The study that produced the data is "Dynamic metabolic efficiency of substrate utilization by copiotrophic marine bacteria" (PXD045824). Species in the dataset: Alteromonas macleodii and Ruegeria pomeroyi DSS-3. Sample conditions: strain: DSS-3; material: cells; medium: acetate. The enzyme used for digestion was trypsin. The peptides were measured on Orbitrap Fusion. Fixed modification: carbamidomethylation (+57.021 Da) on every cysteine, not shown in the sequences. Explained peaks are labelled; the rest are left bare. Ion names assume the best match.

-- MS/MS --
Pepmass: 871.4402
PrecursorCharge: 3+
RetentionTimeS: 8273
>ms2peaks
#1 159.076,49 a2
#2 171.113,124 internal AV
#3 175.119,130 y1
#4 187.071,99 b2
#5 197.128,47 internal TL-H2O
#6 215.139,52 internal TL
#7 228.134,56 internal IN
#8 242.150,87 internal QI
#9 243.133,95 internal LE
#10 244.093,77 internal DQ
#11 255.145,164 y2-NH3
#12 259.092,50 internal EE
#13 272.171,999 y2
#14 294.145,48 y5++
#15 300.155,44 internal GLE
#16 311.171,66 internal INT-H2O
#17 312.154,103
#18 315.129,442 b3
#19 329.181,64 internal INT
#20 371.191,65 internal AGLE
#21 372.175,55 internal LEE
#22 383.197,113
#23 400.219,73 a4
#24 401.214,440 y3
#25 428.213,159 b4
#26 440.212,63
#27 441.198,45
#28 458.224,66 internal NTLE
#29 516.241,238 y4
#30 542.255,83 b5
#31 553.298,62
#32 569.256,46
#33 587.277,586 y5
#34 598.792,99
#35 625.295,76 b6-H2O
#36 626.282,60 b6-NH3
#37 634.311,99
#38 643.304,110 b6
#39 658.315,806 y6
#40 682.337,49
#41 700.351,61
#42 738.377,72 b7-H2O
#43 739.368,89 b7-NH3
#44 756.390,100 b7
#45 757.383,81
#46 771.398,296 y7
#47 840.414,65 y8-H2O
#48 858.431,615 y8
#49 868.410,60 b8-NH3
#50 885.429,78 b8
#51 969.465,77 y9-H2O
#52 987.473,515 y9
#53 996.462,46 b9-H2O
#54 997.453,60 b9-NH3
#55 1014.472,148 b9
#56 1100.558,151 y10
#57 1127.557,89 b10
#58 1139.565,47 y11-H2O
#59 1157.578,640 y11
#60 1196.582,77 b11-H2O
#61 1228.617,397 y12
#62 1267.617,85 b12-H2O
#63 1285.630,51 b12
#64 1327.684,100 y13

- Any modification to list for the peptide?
  None to report.

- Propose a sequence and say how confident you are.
  ADQINTLEELSAVAGLESLAADEPR
Certainty: 95%
Alternatives: ADQINTLEELSAVAGLETVAADEPR (confidence 5%)
Another sequence also explains some of the peaks.

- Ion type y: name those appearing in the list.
  y1, y2, y3, y4, y5, y6, y7, y8, y9, y10, y11, y12 and y13.

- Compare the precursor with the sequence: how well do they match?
  From the calculated m/z, 871.4398, an error of +0.4 ppm follows.

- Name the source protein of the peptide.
  Small ribosomal subunit protein uS9 (rspI, Q5LSS4, Ruegeria pomeroyi), residues 2 to 26.